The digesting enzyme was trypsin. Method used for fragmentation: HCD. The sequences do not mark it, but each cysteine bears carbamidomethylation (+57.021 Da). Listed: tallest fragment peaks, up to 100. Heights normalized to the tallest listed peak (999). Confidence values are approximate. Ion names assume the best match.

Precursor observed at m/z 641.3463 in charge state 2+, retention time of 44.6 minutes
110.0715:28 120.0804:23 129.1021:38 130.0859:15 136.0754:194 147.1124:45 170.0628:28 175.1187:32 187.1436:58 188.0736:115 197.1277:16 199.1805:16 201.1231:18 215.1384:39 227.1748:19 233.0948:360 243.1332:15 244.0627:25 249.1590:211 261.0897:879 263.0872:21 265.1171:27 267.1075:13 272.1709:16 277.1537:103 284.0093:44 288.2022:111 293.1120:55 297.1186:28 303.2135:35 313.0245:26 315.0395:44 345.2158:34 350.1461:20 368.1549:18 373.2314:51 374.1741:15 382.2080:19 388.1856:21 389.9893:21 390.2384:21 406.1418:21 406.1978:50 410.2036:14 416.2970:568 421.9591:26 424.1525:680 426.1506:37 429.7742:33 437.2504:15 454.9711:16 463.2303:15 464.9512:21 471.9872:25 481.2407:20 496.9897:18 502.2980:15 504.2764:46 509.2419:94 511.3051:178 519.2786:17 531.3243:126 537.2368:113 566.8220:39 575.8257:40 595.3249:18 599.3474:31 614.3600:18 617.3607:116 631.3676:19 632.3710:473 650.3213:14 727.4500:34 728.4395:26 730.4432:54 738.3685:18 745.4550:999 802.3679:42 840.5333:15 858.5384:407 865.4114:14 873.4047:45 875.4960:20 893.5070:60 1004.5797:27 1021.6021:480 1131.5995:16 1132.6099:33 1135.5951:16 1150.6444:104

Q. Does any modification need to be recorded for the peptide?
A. Modifications to report: none.

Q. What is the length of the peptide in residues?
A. Residues: 10.

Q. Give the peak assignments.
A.
y1 +K 147.1124
y2 +R 303.2135
y3 +I 416.2970
y4 +D 531.3243
y5 +T 632.3710
y6 +L 745.4550
y6²⁺ 373.2314
y7 +I 858.5384
y7²⁺ 429.7742
y8 +Y 1021.6021
y8²⁺ 511.3051
y9 +E 1150.6444
y9²⁺ 575.8257
b2 +ME 261.0897
b3 +Y 424.1525
b4 +I 537.2368
b5 +L 650.3213
y1-H2O 129.1021
y1-NH3 130.0859
y5-H2O 614.3600
y6-H2O 727.4500
y7-H2O 840.5333
y8-NH3 1004.5797
y8-H2O²⁺ 502.2980
y9-H2O²⁺ 566.8220
b3-H2O 406.1418
a2 233.0948
a4 509.2419
internal-LT-CO 187.1436
internal-LT-H2O 197.1277
internal-IL-CO 199.1805
internal-LT 215.1384
internal-IL 227.1748
internal-YI-CO 249.1590
internal-EY-CO 265.1171
internal-YI 277.1537
internal-EY 293.1120
internal-EYI-H2O 388.1856
internal-YIL 390.2384
internal-EYI 406.1978
internal-EYIL 519.2786
Y immonium 136.0754

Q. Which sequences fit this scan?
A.
1. MEYILTDIRK, secure, 99%

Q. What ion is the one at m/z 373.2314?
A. m/z 373.2314 = y6²⁺; the last 6 residues (LTDIRK), charge 2+.